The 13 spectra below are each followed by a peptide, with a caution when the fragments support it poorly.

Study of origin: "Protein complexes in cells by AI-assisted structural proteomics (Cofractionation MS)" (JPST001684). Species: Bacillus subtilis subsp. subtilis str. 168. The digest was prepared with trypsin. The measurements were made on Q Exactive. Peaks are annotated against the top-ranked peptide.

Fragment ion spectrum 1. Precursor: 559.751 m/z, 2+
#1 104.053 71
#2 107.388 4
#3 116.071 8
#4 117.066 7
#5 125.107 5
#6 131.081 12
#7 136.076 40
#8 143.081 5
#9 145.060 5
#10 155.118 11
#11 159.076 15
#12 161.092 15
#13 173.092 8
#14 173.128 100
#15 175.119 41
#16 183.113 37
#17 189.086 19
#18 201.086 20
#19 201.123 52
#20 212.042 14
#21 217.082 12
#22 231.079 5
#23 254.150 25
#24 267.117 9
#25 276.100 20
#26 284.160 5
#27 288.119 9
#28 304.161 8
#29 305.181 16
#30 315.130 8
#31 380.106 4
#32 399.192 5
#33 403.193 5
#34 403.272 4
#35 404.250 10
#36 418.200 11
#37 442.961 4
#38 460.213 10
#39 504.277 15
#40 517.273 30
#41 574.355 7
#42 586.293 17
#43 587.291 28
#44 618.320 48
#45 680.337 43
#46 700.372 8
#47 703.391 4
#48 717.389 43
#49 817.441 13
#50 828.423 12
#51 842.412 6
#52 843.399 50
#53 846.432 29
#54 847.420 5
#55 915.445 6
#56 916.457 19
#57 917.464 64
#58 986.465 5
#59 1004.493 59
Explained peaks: {"y1 +R": 175.119, "y2 +Q[+0.9840]": 304.161, "y3 +N": 418.200, "y4 +V": 517.273, "y5 +Y": 680.337, "y6 +Y": 843.399, "b2 +SG": 145.060, "b3 +M": 276.100, "a2": 117.066, "Imm-M": 104.053, "Imm-Y": 136.076}
Putative peptide: SGMYYVNQ[+0.9840]R (confidence 0.95)
Mods: deamidation on Q8

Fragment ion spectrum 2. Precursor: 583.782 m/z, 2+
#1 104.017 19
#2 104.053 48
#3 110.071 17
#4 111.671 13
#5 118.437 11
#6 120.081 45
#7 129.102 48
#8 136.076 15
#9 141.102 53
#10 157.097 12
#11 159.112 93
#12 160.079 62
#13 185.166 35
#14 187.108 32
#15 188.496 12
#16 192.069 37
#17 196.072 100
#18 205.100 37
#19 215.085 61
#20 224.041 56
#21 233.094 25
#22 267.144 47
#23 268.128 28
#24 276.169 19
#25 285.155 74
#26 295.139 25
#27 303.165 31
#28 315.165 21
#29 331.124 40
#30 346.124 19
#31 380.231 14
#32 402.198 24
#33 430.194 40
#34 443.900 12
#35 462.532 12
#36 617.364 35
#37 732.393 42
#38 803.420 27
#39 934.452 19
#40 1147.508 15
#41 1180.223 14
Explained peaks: {"y5": 617.364, "y6 +N[+0.9840]": 732.393, "y7 +A": 803.420, "y8 +M": 934.452, "b2 +MT": 233.094, "b2-H2O": 215.085, "b3-H2O": 346.124, "a2": 205.100, "Imm-M": 104.053}
Putative peptide: MTMAN[+0.9840]SLELR (confidence 0.85)
Mods: deamidation on N5

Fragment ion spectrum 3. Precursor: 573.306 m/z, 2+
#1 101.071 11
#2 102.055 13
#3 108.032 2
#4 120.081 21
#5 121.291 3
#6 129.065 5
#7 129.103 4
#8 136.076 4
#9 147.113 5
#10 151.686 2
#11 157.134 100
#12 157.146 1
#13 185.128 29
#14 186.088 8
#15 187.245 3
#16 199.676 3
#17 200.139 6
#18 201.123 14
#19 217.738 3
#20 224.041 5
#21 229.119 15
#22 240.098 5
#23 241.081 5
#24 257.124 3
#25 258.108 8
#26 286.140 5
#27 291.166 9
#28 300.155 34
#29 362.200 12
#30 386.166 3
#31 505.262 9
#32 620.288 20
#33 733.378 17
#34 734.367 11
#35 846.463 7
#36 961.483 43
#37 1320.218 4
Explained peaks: {"y1 +K": 147.113, "y3 +GS": 291.166, "y4 +A": 362.200, "y5 +E[+14.0157]": 505.262, "y6 +D": 620.288, "y7 +I": 733.378, "y8 +L": 846.463, "y9 +D": 961.483, "b2 +AI": 185.128, "b3 +D": 300.155, "y1-H2O": 129.103, "a2": 157.134, "internal AG-CO": 101.071, "internal AG": 129.065, "internal ID-CO": 201.123, "internal ID": 229.119}
Putative peptide: AIDLIDE[+14.0157]AGSK (confidence 0.55); AIDLLDE[+14.0157]AGSK (confidence 0.30)
I/L variants: identical fragment masses.

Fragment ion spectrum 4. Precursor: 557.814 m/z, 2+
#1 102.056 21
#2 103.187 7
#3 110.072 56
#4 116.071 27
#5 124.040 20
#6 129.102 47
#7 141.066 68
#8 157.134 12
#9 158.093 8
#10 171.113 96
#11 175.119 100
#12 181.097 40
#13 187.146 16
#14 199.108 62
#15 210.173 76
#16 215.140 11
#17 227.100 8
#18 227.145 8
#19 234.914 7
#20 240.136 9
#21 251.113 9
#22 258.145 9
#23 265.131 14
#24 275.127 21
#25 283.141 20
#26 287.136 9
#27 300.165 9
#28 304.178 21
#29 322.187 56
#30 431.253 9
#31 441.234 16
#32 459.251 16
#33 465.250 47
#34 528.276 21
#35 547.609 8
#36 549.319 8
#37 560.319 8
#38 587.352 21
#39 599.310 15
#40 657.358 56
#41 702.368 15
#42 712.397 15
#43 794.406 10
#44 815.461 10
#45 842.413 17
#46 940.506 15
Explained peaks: {"y1 +R": 175.119, "y5": 587.352, "y6 +D": 702.368, "y7 +I": 815.461, "b2 +E[+14.0157]R": 300.165, "b4 +ID": 528.276, "b5 +A": 599.310, "b6 +I": 712.397, "b8 +VE": 940.506, "y1-NH3": 158.093, "y2-NH3": 287.136, "b2-NH3": 283.141, "a1": 116.071, "Imm-E": 102.056}
Putative peptide: E[+14.0157]RIDAIVER (confidence 0.50); ER[+14.0157]IDAIVER (confidence 0.40)
The fragments leave the site open.

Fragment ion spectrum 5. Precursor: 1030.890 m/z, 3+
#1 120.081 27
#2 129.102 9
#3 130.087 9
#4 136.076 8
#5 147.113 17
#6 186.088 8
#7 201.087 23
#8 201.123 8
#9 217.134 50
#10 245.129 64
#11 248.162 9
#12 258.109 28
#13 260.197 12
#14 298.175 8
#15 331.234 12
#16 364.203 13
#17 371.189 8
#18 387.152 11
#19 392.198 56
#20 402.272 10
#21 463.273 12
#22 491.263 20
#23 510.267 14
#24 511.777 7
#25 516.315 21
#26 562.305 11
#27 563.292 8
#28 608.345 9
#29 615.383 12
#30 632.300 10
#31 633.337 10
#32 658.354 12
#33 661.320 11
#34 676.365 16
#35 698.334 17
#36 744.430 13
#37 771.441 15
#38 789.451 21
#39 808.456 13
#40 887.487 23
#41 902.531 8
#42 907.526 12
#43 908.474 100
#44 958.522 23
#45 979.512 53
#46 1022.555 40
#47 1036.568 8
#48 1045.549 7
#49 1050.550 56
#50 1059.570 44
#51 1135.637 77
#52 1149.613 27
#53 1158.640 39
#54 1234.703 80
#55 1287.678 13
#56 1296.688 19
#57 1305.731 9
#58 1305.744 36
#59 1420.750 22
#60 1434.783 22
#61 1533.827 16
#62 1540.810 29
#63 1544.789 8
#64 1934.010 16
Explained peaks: {"y1 +K": 147.113, "y2 +L": 260.197, "y3 +A": 331.234, "y4 +A": 402.272, "y5 +N": 516.315, "y6 +V": 615.383, "y7 +E": 744.430, "y8 +E[+14.0157]": 887.487, "y9 +A": 958.522, "y10 +T": 1059.570, "y11 +V": 1158.640, "y12 +E": 1287.678, "b3 +VPT": 298.175, "b6 +PNV": 608.345, "b8 +SL": 808.456, "b9 +V": 907.526, "b10 +D": 1022.555, "b11 +L": 1135.637, "b12 +V": 1234.703, "b13 +A": 1305.744, "y1-H2O": 129.102, "y1-NH3": 130.087, "y7-NH3^2": 364.203, "b5-H2O": 491.263}
Putative peptide: VPTPNVSLVDLVAE[+14.0157]LNQEVTAE[+14.0157]EVNAALK (confidence 0.40); VPTPNVSLVDLVAELNQE[+14.0157]VTAE[+14.0157]EVNAALK (confidence 0.15)
The fragments leave the site open.

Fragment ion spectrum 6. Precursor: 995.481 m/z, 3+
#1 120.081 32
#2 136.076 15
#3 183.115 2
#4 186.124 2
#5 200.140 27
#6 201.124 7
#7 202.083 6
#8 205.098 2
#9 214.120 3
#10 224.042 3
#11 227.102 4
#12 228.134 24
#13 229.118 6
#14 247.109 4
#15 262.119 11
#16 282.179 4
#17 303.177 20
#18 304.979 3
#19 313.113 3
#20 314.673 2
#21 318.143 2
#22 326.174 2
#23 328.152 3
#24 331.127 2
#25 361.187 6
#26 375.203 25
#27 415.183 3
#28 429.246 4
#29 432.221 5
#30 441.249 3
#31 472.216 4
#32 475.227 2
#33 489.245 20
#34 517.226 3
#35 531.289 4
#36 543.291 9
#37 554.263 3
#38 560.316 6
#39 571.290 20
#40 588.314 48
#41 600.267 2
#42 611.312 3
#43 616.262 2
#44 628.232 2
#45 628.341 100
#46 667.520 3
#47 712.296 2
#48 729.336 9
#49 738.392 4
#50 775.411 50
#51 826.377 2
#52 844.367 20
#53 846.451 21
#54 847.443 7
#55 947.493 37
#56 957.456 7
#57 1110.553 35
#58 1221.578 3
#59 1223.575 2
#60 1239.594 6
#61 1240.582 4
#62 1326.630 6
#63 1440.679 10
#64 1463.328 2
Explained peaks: {"y2 +NR[+14.0157]": 303.177, "y3 +E": 432.221, "y4 +V": 531.289, "y5 +P": 628.341, "y5^2": 314.673, "y6 +F": 775.411, "y7 +A": 846.451, "y8 +T": 947.493, "y9 +Y": 1110.553, "y10 +E": 1239.594, "y11 +S": 1326.630, "y12 +N": 1440.679, "b2 +NL": 228.134, "b3 +F": 375.203, "b4 +N": 489.245, "b5 +V": 588.314, "y5-NH3": 611.312, "y10-H2O": 1221.578, "y14-NH3^2": 826.377, "b4-NH3": 472.216, "b5-NH3": 571.290, "a2": 200.140, "a5": 560.316, "internal NV-CO": 186.124, "internal LD-CO": 201.124, "internal SN": 202.083, "internal NV": 214.120, "internal PE": 227.102, "internal LD": 229.118, "internal FN": 262.119, "internal NSE-H2O": 313.113, "internal VPE": 326.174, "internal PET": 328.152, "internal NSE": 331.127, "internal FNV": 361.187, "internal PETS": 415.183, "Imm-F": 120.081, "Imm-Y": 136.076}
Putative peptide: NLFNVPETSSNLDINSEYTAFPVENR[+14.0157] (confidence 0.70); NLFNVPETSSNLDINSEYTAFPVE[+14.0157]NR (confidence 0.20)
The fragments leave the site open.

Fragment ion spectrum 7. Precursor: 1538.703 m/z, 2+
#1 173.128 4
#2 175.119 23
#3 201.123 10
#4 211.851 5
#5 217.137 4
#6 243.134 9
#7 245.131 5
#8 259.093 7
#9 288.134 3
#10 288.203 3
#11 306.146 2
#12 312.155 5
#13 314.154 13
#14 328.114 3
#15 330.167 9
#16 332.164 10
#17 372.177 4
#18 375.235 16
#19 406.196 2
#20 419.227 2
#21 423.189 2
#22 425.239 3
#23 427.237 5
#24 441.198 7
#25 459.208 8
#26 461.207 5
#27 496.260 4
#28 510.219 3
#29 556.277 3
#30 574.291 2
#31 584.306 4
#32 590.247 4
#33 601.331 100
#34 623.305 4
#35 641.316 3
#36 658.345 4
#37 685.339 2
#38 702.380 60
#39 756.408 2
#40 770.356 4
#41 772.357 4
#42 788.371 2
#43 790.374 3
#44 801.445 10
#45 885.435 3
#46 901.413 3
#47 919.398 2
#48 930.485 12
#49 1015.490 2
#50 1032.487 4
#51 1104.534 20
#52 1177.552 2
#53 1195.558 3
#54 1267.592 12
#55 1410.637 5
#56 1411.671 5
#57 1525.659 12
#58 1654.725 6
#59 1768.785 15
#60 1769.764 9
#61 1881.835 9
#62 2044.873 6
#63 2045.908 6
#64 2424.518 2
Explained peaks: {"y1 +R": 175.119, "y2 +I": 288.203, "y3 +S": 375.235, "y5 +PE": 601.331, "y6 +T": 702.380, "y7 +V": 801.445, "y8 +E": 930.485, "y9 +C[+71.0371]": 1104.534, "y10 +Y": 1267.592, "y11 +E[+14.0157]": 1410.637, "y12 +D": 1525.659, "y13 +E": 1654.725, "y14 +N": 1768.785, "y15 +L": 1881.835, "b2 +IM": 245.131, "b3 +S": 332.164, "b5 +LE": 574.291, "b7 +ES": 790.374, "b9 +LE": 1032.487, "b10 +Y": 1195.558, "y5-NH3": 584.306, "b3-H2O": 314.154, "b4-H2O": 427.237, "b5-H2O": 556.277, "b7-H2O": 772.357, "b8-H2O": 885.435, "b10-H2O": 1177.552, "a2": 217.137, "internal SL-CO": 173.128, "internal SL": 201.123, "internal LE": 243.134, "internal EE": 259.093, "internal SLE-H2O": 312.155, "internal SLE": 330.167, "internal LEE": 372.177, "internal LEY": 406.196, "internal SLEE": 459.208, "internal MSLE": 461.207}
Putative peptide: IMSLEESLEYLNEDE[+14.0157]YC[+71.0371]EVTPESIR (confidence 0.40)

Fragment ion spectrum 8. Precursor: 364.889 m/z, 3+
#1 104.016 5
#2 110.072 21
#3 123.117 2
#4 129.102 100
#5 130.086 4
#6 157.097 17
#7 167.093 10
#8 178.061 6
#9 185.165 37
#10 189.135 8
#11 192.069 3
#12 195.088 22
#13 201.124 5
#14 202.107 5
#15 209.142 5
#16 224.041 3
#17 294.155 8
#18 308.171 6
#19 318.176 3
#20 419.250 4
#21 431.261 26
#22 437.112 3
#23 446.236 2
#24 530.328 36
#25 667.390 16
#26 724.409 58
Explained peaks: {"y1 +R[+14.0157]": 189.135, "y2 +E": 318.176, "y3 +L": 431.261, "y4 +V": 530.328, "y5 +H": 667.390, "y6 +G": 724.409, "y7^2 +I": 419.250, "b2 +GV": 157.097, "a2": 129.102, "internal GH-CO": 167.093, "internal GH": 195.088, "internal GHV": 294.155, "internal IGH": 308.171, "Imm-H": 110.072}
Putative peptide: GVVIGHVLER[+14.0157] (confidence 0.55); GVVIGHVLE[+14.0157]R (confidence 0.30)
The fragments leave the site open.

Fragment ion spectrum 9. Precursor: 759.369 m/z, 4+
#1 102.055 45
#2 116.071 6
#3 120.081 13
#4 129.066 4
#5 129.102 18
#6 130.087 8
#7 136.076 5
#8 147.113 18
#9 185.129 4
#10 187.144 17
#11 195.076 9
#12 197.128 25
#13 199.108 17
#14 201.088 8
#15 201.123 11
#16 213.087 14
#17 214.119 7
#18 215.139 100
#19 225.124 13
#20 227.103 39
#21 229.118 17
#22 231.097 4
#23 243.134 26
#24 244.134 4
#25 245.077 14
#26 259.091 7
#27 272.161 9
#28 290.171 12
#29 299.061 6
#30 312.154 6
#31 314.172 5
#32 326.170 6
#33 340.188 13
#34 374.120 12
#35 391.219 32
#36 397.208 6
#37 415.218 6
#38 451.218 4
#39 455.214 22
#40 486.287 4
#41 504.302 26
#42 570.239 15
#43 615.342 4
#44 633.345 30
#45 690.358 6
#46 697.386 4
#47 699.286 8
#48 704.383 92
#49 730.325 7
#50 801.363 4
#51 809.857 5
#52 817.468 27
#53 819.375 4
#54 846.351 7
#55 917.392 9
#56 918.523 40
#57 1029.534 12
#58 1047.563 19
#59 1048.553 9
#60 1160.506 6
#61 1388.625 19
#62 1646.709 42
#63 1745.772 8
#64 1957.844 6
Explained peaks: {"y1 +K": 147.113, "y2 +E[+14.0157]": 290.171, "y3 +T": 391.219, "y4 +L": 504.302, "y5 +E": 633.345, "y6 +A": 704.383, "y7 +L": 817.468, "y8 +T": 918.523, "y9 +E": 1047.563, "b2 +EL": 243.134, "b3 +P": 340.188, "b4 +D": 455.214, "b12": 1388.625, "b15 +IDE": 1745.772, "y1-H2O": 129.102, "y1-NH3": 130.087, "y2-H2O": 272.161, "y4-H2O": 486.287, "b2-H2O": 225.124, "a1": 102.055, "a2": 215.139, "internal LA": 185.129, "internal AE": 201.088, "internal DL-CO": 201.123, "internal PD": 213.087, "internal DL": 229.118, "internal ET": 231.097, "internal DE": 245.077, "internal LAE": 314.172, "internal LPD": 326.170, "internal ETLA": 415.218, "Imm-F": 120.081}
Putative peptide: ELPDLDDEFAKDIDEE[+14.0157]VETLAELTE[+14.0157]K (confidence 0.45); ELPDLDDEFAKDIDE[+14.0157]EVETLAELTE[+14.0157]K (confidence 0.15); ELPDLDDEFAKDID[+14.0157]EEVETLAELTE[+14.0157]K (confidence 0.10); ELPDLDDE[+14.0157]FAKDIDEEVETLAELTE[+14.0157]K (confidence 0.05)
The fragments leave the site open.

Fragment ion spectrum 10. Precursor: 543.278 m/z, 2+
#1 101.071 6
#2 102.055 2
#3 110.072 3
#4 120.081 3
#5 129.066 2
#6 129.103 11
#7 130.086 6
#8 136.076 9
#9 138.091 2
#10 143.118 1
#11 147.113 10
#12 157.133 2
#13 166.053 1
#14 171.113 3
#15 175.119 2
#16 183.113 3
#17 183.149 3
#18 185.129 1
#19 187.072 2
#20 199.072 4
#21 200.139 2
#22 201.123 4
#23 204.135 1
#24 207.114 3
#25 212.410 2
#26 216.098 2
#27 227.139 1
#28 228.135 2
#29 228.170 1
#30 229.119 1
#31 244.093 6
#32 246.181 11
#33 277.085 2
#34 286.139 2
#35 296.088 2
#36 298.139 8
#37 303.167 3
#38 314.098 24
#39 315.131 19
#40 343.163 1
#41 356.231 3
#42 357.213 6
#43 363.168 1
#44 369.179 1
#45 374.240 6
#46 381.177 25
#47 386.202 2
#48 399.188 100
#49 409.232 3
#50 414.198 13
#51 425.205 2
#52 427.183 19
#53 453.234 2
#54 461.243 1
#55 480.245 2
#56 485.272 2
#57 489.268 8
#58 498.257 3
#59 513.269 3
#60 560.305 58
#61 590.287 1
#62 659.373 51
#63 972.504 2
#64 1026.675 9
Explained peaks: {"y1 +K": 147.113, "y2 +V": 246.181, "y3 +Q": 374.240, "y4 +D": 489.268, "y5 +A": 560.305, "y6 +V": 659.373, "b2 +TN[-17.0265]": 199.072, "b3 +D": 314.098, "b4 +L": 427.183, "y1-H2O": 129.103, "y1-NH3": 130.086, "y2-H2O": 228.170, "y3-H2O": 356.231, "y3-NH3": 357.213, "b3-H2O": 296.088, "a4": 399.188, "internal VA-CO": 143.118, "internal VA": 171.113, "internal AD": 187.072, "internal QV-CO": 200.139, "internal DL-CO": 201.123, "internal DQ-CO": 216.098, "internal QV": 228.135, "internal DL": 229.119, "internal DQ": 244.093, "internal VAD": 286.139, "internal ADQ": 315.131, "internal DQV": 343.163, "internal VADQ": 414.198, "internal N[-17.0265]DLV": 425.205, "Imm-Q": 101.071}
Putative peptide: TN[-17.0265]DLVADQVK (confidence 0.65)

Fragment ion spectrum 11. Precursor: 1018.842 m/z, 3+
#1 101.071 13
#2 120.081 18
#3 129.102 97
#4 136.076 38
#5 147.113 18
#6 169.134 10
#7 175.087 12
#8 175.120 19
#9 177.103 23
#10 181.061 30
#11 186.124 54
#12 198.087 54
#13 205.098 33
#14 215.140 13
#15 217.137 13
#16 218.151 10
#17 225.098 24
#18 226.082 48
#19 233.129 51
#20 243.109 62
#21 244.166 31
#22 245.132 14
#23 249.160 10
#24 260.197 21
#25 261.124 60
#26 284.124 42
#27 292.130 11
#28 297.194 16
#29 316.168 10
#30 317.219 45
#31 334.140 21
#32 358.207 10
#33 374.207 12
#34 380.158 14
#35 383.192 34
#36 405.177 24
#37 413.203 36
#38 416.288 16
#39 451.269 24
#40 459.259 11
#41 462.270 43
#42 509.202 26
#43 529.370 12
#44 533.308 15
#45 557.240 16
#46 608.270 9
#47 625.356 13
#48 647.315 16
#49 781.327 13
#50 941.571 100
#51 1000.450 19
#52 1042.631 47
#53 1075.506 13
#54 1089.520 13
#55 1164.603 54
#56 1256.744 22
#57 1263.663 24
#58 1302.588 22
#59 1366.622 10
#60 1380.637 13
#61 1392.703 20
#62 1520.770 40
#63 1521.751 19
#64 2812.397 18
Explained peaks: {"y2 +KI": 260.197, "y3 +G": 317.219, "y4 +V": 416.288, "y5 +L": 529.370, "y9": 941.571, "y12 +TLT": 1256.744, "y26": 2812.397, "b2 +QN": 243.109, "b2-H2O": 225.098, "b2-NH3": 226.082, "b4-NH3": 380.158, "b5-NH3": 509.202, "b6-NH3": 608.270, "b7-H2O": 781.327, "a1": 101.071, "internal PGE": 284.124, "internal PAK": 297.194, "internal PGEV": 383.192, "internal PSLD": 413.203, "internal PGEVC[+71.0371]": 557.240, "internal PSLDLV": 625.356}
Putative peptide: QNPGEVC[+71.0371]PAKW[+15.9949]EEGGETLTPSLDLVGKI (confidence 0.30)

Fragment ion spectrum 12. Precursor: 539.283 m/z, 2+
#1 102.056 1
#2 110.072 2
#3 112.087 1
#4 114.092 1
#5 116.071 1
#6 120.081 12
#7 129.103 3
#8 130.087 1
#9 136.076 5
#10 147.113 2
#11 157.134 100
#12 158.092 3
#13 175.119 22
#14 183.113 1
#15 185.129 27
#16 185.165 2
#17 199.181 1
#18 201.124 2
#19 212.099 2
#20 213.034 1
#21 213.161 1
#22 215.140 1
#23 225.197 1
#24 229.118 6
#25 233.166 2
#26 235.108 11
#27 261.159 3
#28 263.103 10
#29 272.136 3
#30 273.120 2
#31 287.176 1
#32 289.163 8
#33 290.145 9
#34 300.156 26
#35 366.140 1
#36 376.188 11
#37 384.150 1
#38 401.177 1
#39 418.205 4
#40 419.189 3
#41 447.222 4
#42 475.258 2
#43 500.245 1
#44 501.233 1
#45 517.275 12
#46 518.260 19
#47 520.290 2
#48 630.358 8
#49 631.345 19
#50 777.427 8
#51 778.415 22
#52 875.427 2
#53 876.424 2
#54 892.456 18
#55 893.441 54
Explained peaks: {"y1 +R": 175.119, "y2 +N[+0.9840]": 290.145, "y3 +E": 419.189, "y4 +V": 518.260, "y5 +L": 631.345, "y6 +F": 778.415, "y7 +D": 893.441, "b2 +AI": 185.129, "b3 +D": 300.156, "b4 +F": 447.222, "y1-NH3": 158.092, "y2-H2O": 272.136, "y2-NH3": 273.120, "y3-H2O": 401.177, "y4-H2O": 500.245, "y4-NH3": 501.233, "y7-H2O": 875.427, "y7-NH3": 876.424, "a2": 157.134, "internal LV-CO": 185.165, "internal ID-CO": 201.124, "internal LV": 213.161, "internal ID": 229.118, "internal FL-CO": 233.166, "internal DF-CO": 235.108, "internal FL": 261.159, "internal DF": 263.103, "internal IDF": 376.188, "internal DFLV": 475.258, "Imm-E": 102.056, "Imm-R-NH3": 112.087, "Imm-F": 120.081}
Putative peptide: AIDFLVEN[+0.9840]R (confidence 0.95)
Mods: deamidation on N8

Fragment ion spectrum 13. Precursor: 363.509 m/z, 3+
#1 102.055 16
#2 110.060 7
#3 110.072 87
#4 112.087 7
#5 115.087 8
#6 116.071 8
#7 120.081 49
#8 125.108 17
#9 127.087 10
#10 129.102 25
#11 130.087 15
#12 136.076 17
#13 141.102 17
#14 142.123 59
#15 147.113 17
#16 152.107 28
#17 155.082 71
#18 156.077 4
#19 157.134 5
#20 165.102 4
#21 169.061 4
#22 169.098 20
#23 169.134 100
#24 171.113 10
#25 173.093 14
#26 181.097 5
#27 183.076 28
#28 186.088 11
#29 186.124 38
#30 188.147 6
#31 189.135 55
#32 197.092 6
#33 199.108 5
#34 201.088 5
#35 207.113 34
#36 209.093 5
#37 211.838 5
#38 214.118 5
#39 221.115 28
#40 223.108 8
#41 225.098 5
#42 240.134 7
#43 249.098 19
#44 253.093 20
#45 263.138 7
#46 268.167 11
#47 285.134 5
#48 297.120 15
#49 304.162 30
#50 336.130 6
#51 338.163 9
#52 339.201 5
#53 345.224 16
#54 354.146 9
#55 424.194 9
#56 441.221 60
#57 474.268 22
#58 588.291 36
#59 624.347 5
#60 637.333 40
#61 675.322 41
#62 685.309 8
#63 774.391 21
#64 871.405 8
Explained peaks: {"y1 +R[+14.0157]": 189.135, "y2 +D": 304.162, "y3 +H": 441.221, "y3^2": 221.115, "y4 +F": 588.291, "y5 +S": 675.322, "y5^2": 338.163, "y6 +V": 774.391, "b2 +EA": 201.088, "y3-NH3": 424.194, "y7-NH3": 871.405, "b2-H2O": 183.076, "b3-H2O": 297.120, "a1": 102.055, "a2": 173.093, "Imm-H": 110.072, "Imm-F": 120.081}
Putative peptide: EANVSFHDR[+14.0157] (confidence 0.80); EANVSFHD[+14.0157]R (confidence 0.10)
The fragments leave the site open.